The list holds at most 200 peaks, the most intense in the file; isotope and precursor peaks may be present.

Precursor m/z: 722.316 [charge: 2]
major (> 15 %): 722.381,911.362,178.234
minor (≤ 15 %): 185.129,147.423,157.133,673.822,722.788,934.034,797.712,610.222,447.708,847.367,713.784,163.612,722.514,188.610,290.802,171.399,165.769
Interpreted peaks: 911.362 [y8], 185.129 [b2 +IA], 847.367 [y8-CH4SO], 157.133 [a2]
Best hit: IASNFDM(+15.99)DQAGMK (35%); alternatively IASNFDMDQAGM(+15.99)K (25%)
Localization is not certain.
Precursor neutral mass: 1442.617 Da

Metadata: Species listed for the study: Spodoptera frugiperda and Trichoplusia ni. Sample details: strain: High Five; material: cells; extract: tryptic peptides, high pH reversed-phase prefractionated; method: MaxQuant Andromeda peak list, HCD FTMS. Peptides were generated by digestion with trypsin. Fragment peaks have been charge-reduced to 1+ wherever their charge could be determined.